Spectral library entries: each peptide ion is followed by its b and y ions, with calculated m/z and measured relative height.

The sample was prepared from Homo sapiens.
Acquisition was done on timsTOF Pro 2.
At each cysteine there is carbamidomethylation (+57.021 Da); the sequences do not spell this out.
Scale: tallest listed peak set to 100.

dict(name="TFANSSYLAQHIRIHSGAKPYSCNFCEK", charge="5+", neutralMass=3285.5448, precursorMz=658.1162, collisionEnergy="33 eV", mz=[602.742,666.789,857.328,745.381,583.254,771.331,944.360,1204.476,899.406,1107.423,955.452,436.186,1102.528], y=[100,99,98,90,89,73,69,69,67,62,60,45,44], ion=["y9++","y10++","y6","b13++","y4","b7","y7","y9","y15++","y8","b9","y3","y18++"])

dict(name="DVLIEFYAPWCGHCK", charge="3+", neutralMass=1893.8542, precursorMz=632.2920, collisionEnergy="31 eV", mz=[472.697,328.187,840.887,1015.424,663.281,727.803,944.387,661.254,847.334,1325.555,1178.487], y=[100,46,43,40,39,38,37,33,18,8,8], ion=["y7++","b3","y13++","y8","y10++","y11++","y7","y5","y6","y10","y9"])

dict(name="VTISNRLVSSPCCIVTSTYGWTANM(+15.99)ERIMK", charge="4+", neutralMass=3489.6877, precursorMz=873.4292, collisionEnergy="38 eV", mz=[1089.013,823.416,970.568,442.272,657.845,952.456,852.398,485.788,529.304,1098.543,794.403,1008.998,902.921,1217.555,1616.756,577.830,392.737,808.882,784.468,1352.645,1408.164,1169.028,883.536,1261.071,737.861,758.358,1057.600,671.383,676.826,547.338], y=[100,95,94,89,86,77,72,69,68,63,62,62,56,55,50,49,48,47,41,37,36,35,34,30,29,28,25,21,18,5], ion=["y18++","y6","b9","b8++","b12++","y16++","y14++","b9++","b10++","b20++","b14++","y17++","y15++","y20++","y13","b11++","b7++","y13++","b7","y11","b25++","y19++","b8","y21++","b13++","y12++","b10","b6","y11++","y4"])

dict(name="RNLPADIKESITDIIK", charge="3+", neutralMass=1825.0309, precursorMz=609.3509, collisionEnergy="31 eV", mz=[667.352,780.436,727.386,619.349,523.808,789.472,783.928,519.291,589.356,1046.609,1124.606,334.180,552.325,580.350,918.514,702.440], y=[100,90,90,88,83,76,69,61,59,59,57,52,49,39,34,33], ion=["b6","b7","b13++","b11++","y9++","y7","b14++","b9++","y5","y9","b10","b6++","b5","y10++","y8","y6"])

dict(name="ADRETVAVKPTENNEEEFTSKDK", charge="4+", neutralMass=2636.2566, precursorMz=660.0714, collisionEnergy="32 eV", mz=[842.437,947.955,390.235,725.383,892.427,477.267,827.905,492.238,956.948,534.296,336.669,472.215,573.263,1112.511,854.425,672.331,706.362,763.384,834.373,649.341,578.314,584.820,613.780,898.421,743.368,983.474,983.468,1667.740,970.532,1297.675,735.323,785.847], y=[100,94,78,75,66,64,64,63,56,54,53,50,48,46,46,44,41,41,41,40,39,38,37,35,25,21,20,19,18,11,4,4], ion=["b8","y16++","y3","y6","b16++","y4","b15++","y8++","b17++","b10++","b6++","b4","b5","y9","y7","b6","b13++","b14++","y14++","b12++","y5","b11++","y10++","y15++","b7","y17++","y8","y14","b9","b12","y12++","y13++"])

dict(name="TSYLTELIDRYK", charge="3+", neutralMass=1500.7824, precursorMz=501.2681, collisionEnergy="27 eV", mz=[519.285,468.761,700.875,575.827,936.515,1037.563,808.409,566.282,694.388,657.359,466.277,581.304,807.472,1150.647], y=[100,80,70,58,57,51,45,44,40,37,27,26,11,10], ion=["y8++","y7++","y11++","y9++","y7","y8","b7","b5","y5","y10++","y3","y4","y6","y9"])

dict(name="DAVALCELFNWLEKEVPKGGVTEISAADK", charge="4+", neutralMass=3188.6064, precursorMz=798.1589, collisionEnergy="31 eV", mz=[357.177,814.946,470.261,630.292,1229.128,286.140,1019.487,759.334,636.843,959.474,872.418,733.373,1272.679,1319.609], y=[100,92,78,74,72,56,52,52,47,40,40,33,32,32], ion=["b4","y16++","b5","b6","b22++","b3","b9","b7","y13++","b16++","b8","y7","y13","b11"])

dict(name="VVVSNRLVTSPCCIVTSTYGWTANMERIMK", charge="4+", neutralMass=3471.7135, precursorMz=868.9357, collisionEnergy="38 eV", mz=[1055.621,944.458,867.541,894.924,1081.016,968.589,1001.000,1209.557,750.360,992.502,793.413,668.829,640.318,656.856,484.798,1161.031,528.314,736.871,800.884,844.400,1303.597,328.198,676.381,768.473,1253.073,576.840,499.287,385.245,1093.549,278.153,384.740,298.213,1472.735,1279.629,893.471,391.237,1600.761,807.422,1463.698,842.947,1585.819,1312.704,1687.793,1353.131,921.464,1336.650,655.389,434.274,1152.674,199.144,987.511,1097.553], y=[100,75,69,58,52,42,35,34,31,26,26,24,22,22,21,19,19,19,18,15,15,13,13,13,13,13,12,11,11,11,11,10,10,10,9,8,8,7,7,7,7,6,6,6,5,5,5,4,4,4,1,1], ion=["b10","y16++","b8","y15++","y18++","b9","y17++","y20++","y12++","y8","b14++","y11++","y10++","b12++","b9++","y19++","b10++","b13++","y13++","y14++","y22++","b6++","y5","b7","y21++","b11++","b5","b4","y9","y2","b7++","b3","b13","y10","b16++","y3","y13","y6","b26++","b15++","b14","b12","y14","y23++","y7","y11","b6","b8++","b11","b2","b18++","b20++"])

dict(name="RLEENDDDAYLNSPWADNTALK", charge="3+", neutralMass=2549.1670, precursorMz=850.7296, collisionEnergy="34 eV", mz=[1015.521,665.344,508.264,768.334,611.255,1058.438,551.780,667.797,529.723,1216.596,1535.661,608.801,331.234,987.401,436.691,724.818,1221.502,732.389,1202.538,661.352,757.348,546.325,1059.954,1145.996,746.875,909.900,1448.629,1334.586,642.321,872.374,816.860,1329.680,1102.553,945.419,918.468], y=[100,88,83,75,67,67,66,59,59,58,56,55,54,51,50,47,47,44,43,41,39,38,38,37,34,32,29,27,26,26,24,24,22,17,13], ion=["y9","y12++","y9++","b13++","b10++","b9","y10++","b11++","b9++","y11","b13","y11++","y3","b8","b7++","b12++","b10","y7","b21++","y6","b6","y5","b18++","b20++","y13++","b15++","b12","b11","b5","b7","b14++","y12","y10","b16++","y8"])